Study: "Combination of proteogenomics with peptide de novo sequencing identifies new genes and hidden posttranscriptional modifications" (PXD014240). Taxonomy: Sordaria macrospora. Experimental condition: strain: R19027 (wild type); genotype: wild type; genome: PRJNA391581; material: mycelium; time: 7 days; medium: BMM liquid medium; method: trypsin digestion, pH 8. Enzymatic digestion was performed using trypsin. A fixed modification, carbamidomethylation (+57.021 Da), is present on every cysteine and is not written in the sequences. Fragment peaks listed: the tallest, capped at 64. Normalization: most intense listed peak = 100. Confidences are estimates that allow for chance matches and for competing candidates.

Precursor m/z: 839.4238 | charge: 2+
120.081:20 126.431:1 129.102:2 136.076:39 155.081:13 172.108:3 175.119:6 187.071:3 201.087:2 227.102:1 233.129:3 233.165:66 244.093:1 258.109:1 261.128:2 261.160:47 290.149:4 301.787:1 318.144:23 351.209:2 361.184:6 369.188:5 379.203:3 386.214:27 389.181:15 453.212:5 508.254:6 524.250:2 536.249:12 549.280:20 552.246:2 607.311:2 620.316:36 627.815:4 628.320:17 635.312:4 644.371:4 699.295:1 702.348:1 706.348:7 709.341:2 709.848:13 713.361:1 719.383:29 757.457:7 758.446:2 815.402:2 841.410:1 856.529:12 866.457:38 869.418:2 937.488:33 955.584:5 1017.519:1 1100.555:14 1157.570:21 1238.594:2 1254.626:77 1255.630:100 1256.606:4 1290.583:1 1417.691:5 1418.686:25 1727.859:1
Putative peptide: FIYPGYAFVAYPNR
Assignment confidence: 99%
PTMs: none
Formula: C84H112N18O19
Precursor error: -1.2 ppm
Intensity explained: 80%
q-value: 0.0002
Protein match: Saccharopine dehydrogenase [NADP(+), L-glutamate-forming] (SMACR_02595, A0A8S9A061)
Location: 204-217
Protein's organism: Sordaria macrospora
Measured neutral mass: 1676.833 Da
Order taken from the database: F1-I2, P12-N13
Assignments: 120.081 immonium F, 136.076 immonium Y, 155.081 internal PG, 175.119 y1, 233.165 a2, 261.160 b2, 318.144 internal YPG, 369.188 y3-NH3, 386.214 y3, 389.181 internal PGYA, 536.249 internal PGYAF, 549.280 y4, 620.316 y5, 627.815 y11 2+, 702.348 y6-NH3, 709.341 y12 2+, 719.383 y6, 866.457 y7, 937.488 y8, 1100.555 y9, 1157.570 y10, 1254.626 y11, 1255.630 y11 13C, 1417.691 y12